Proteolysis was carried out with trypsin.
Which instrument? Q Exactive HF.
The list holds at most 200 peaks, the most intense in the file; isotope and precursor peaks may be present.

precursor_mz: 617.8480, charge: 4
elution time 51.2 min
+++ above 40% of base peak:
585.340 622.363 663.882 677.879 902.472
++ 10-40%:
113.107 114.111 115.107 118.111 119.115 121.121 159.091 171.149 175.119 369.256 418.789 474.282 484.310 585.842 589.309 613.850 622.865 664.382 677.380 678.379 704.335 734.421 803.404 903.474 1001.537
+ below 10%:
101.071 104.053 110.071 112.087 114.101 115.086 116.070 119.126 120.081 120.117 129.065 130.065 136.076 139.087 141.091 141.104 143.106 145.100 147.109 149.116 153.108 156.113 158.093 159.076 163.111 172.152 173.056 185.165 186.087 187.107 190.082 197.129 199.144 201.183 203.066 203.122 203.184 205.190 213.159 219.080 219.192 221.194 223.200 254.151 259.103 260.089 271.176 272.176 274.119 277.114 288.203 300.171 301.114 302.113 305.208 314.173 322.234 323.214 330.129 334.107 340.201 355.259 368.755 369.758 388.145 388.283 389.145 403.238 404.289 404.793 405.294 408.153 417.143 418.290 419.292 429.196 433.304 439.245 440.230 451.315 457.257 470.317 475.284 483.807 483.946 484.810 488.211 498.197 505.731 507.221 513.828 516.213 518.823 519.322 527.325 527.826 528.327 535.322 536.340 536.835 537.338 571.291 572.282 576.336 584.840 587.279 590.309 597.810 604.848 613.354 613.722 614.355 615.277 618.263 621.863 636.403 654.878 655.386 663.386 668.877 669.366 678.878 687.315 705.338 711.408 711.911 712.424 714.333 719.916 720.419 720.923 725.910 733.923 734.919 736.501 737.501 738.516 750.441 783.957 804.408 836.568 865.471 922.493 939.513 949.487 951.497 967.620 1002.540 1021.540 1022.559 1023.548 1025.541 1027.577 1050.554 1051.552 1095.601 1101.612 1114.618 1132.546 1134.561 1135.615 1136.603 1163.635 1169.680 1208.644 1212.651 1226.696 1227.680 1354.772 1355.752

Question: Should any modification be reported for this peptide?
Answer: Yes, the following: an iTRAQ 8-plex tag on the N-terminus and an iTRAQ 8-plex tag on K1.

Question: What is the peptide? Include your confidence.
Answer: (+304.21)-K(+304.21)VMSDGQLVVVDDWIR, probability 99%

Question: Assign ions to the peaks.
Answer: 175.119 = y1; 288.203 = y2; 474.282 = y3; 589.309 = y4; 704.335 = y5; 803.404 = y6; 902.472 = y7; 1001.537 = y8; 1114.618 = y9; 737.501 = b1; 369.256 = b1^2; 836.568 = b2; 418.789 = b2^2; 967.620 = b3; 484.310 = b3^2; 527.826 = b4^2; 1169.680 = b5; 585.340 = b5^2; 1226.696 = b6; 613.850 = b6^2; 1354.772 = b7; 677.879 = b7^2; 734.421 = b8^2; 783.957 = b9^2; 158.093 = y1-NH3; 271.176 = y2-NH3; 457.257 = y3-NH3; 571.291 = y4-H2O; 572.282 = y4-NH3; 687.315 = y5-NH3; 518.823 = b4-H2O^2; 576.336 = b5-H2O^2; 604.848 = b6-H2O^2; 668.877 = b7-H2O^2; 669.366 = b7-NH3^2; 725.910 = b8-NH3^2; 613.354 = p-H2O^4; 171.149 = int. VV-CO; 173.056 = int. DG; 185.165 = int. LV-CO; 186.087 = int. GQ; 199.144 = int. VV; 203.066 = int. SD; 213.159 = int. LV; 219.080 = int. MS; 272.176 = int. WI-CO; 274.119 = int. DW-CO; 300.171 = int. WI; 301.114 = int. DGQ; 302.113 = int. DW; 330.129 = int. VDD; 334.107 = int. MSD; 388.145 = int. SDGQ; 429.196 = int. VVDD; 101.071 = immonium Q; 104.053 = immonium M; 112.087 = immonium R-NH3; 159.091 = immonium W; 305.208 = whole tag; 113.107 = reporter; 114.111 = reporter; 115.107 = reporter; 118.111 = reporter; 119.115 = reporter; 120.117 = reporter; 121.121 = reporter; 172.152 = int. VV-CO+i; 369.758 = b1^2+i; 419.292 = b2^2+i; 475.284 = y3+i; 484.810 = b3^2+i; 519.322 = b4-H2O^2+i; 528.327 = b4^2+i; 585.842 = b5^2+i; 590.309 = y4+i; 614.355 = b6^2+i; 678.379 = b7^2+i; 678.878 = b7^2+2i; 705.338 = y5+i; 734.919 = b8^2+i; 804.408 = y6+i; 903.474 = y7+i; 1002.540 = y8+i

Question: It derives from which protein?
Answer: ATP-dependent RNA helicase A (DHX9, A0A452F5Z4), residues 1055 to 1070 (other genes whose proteins hold it: 6).

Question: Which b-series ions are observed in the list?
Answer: b1, b2, b3, b4, b5, b6, b7, b8 and b9.